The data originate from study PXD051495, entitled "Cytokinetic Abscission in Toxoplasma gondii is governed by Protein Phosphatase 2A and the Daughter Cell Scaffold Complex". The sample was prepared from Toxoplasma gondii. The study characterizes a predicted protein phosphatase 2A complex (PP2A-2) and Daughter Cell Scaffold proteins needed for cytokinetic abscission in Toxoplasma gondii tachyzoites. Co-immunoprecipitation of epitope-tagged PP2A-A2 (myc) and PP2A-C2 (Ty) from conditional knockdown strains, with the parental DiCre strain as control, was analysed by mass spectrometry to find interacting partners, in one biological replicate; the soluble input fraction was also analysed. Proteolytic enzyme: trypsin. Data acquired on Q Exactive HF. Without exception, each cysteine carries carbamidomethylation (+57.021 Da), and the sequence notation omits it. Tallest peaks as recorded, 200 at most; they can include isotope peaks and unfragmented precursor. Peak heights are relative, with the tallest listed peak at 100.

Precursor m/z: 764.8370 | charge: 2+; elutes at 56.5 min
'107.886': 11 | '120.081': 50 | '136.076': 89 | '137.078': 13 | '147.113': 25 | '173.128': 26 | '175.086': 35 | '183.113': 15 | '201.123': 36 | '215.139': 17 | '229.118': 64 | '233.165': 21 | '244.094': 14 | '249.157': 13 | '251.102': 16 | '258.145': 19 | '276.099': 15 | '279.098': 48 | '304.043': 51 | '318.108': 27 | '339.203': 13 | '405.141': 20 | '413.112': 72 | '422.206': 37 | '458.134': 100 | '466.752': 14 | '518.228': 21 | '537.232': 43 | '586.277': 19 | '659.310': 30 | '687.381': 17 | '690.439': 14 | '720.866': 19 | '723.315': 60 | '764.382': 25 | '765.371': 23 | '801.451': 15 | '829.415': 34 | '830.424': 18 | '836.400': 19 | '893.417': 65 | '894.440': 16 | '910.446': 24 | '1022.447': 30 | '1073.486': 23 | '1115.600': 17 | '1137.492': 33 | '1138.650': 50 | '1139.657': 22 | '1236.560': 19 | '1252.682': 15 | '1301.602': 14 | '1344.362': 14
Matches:
#1 IDYDEGLWDM(+15.99)QK (firm, 99%)
Calculated monoisotopic mass: 1527.6552 Da; Precursor mass error: +2.8 ppm; Bond coverage: 8 of 11; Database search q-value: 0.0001; Protein: Hsp70 interacting protein HIP (HIP, S8GK24); Location: 215-226; Stretches of unproven order: I1-D2, D4-E5, M10-Q11
Explained peaks:
ion	m/z
y1	147.113
y3	422.206
y4	537.232
y5	723.315
y6	836.400
y7	893.417
y9	1137.492
b2	229.118
y2-NH3	258.145
y5-CH4SO	659.310
y7-CH4SO	829.415
y9-CH4SO	1073.486
y10-CH4SO	1236.560
a2	201.123
immonium Y	136.076
immonium Y isotope	137.078
y7-CH4SO isotope	830.424